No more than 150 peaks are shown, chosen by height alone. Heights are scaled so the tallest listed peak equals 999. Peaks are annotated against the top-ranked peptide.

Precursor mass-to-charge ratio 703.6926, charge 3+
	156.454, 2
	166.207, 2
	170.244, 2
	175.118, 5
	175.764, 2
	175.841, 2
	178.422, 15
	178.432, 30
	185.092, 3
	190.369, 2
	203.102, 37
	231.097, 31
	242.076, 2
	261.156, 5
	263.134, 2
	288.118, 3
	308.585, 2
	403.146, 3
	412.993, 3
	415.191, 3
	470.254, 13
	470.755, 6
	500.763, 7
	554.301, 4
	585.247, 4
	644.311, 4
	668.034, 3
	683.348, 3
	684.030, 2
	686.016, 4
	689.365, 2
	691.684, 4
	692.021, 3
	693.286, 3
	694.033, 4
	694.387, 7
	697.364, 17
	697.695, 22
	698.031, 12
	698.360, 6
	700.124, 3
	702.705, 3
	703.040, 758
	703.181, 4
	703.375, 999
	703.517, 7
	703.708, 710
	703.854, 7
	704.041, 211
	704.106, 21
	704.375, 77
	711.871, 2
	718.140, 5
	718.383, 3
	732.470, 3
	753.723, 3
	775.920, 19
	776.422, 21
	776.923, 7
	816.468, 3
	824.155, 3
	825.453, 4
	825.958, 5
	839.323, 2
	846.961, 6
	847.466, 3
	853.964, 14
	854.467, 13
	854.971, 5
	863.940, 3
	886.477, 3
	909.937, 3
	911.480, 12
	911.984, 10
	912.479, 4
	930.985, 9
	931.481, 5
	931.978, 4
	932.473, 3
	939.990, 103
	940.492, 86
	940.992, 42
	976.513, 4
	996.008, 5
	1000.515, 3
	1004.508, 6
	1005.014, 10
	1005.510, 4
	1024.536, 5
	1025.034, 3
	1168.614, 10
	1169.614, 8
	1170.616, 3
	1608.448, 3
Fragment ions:
| m/z | ion |
|---|---|
| 261.156 | y(2) +NK |
| 816.468 | y(6) |
| 694.387 | y(11)²⁺ |
| 775.920 | y(12)²⁺ +Y |
| 825.453 | y(13)²⁺ +V |
| 853.964 | y(14)²⁺ +G |
| 911.480 | y(15)²⁺ +D |
| 939.990 | y(16)²⁺ +G |
| 1004.508 | y(17)²⁺ +E |
| 231.097 | b(2) +TE |
| 288.118 | b(3) +G |
| 403.146 | b(4) +D |
| 930.985 | y(16)-H2O²⁺ |
| 203.102 | a(2) |
| 776.422 | y(12)²⁺ 13C |
| 776.923 | y(12)²⁺ 13C2 |
| 825.958 | y(13)²⁺ 13C |
| 854.467 | y(14)²⁺ 13C |
| 854.971 | y(14)²⁺ 13C2 |
| 911.984 | y(15)²⁺ 13C |
| 912.479 | y(15)²⁺ 13C2 |
| 931.481 | y(16)-H2O²⁺ 13C |
| 931.978 | y(16)-H2O²⁺ 13C2 |
| 932.473 | y(16)-H2O²⁺ 13C3 |
| 940.492 | y(16)²⁺ 13C |
| 940.992 | y(16)²⁺ 13C2 |
| 1005.014 | y(17)²⁺ 13C |
| 1005.510 | y(17)²⁺ 13C2 |
Best match: TEGDGVYTLNDKKQWINK [0.99]
PTMs: none
Calculated mass: 2108.0538 Da
Bond coverage: 9 of 17
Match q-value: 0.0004
Measured neutral mass: 2108.056 Da

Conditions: The sample was prepared from Homo sapiens. Sample conditions: material: synovial fluid, immunoprecipitated; clinical group: rheumatoid arthritis. The protease here was trypsin. The measurements used Orbitrap Fusion Lumos as the mass spectrometer and HCD for fragmentation.